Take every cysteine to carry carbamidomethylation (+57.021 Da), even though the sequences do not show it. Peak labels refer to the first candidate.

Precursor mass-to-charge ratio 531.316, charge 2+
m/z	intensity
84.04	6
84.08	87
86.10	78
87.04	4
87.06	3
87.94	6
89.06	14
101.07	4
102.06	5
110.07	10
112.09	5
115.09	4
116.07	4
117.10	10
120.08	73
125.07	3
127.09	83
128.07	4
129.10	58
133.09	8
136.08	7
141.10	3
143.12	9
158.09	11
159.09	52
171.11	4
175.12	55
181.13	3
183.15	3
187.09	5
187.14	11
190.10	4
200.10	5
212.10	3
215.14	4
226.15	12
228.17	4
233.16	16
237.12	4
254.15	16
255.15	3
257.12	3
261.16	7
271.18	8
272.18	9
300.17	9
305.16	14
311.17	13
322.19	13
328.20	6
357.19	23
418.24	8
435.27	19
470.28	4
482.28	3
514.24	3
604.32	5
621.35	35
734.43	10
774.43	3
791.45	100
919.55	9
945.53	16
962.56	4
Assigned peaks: 86.10 is L/I immonium | 112.09 is R-NH3 immonium | 120.08 is F immonium | 143.12 is GL-CO internal | 158.09 is y(1)-NH3+ | 159.09 is W immonium | 171.11 is GL internal | 175.12 is y(1)+ | 233.16 is LF-CO internal | 254.15 is b(2)-NH3+ | 261.16 is LF internal | 271.18 is b(2)+ | 272.18 is LW-CO internal | 300.17 is LW internal | 305.16 is y(2)-NH3+ | 311.17 is b(3)-NH3+ | 322.19 is y(2)+ | 328.20 is b(3)+ | 357.19 is GLW internal | 418.24 is y(3)-NH3+ | 435.27 is y(3)+ | 470.28 is GLWL internal | 604.32 is y(4)-NH3+ | 621.35 is y(4)+ | 734.43 is y(5)+ | 774.43 is y(6)-NH3+ | 791.45 is y(6)+ | 945.53 is y(7)-NH3+ | 962.56 is y(7)+
Leading candidate: VK[Carbamyl]GLWLFR
Chance of being right: 80%
Runners-up: [Carbamyl]-VKGLWLFR 10%
The doubt is over which residue is modified.

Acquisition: The peptides come from proteins digested with trypsin. Fragmentation used: HCD.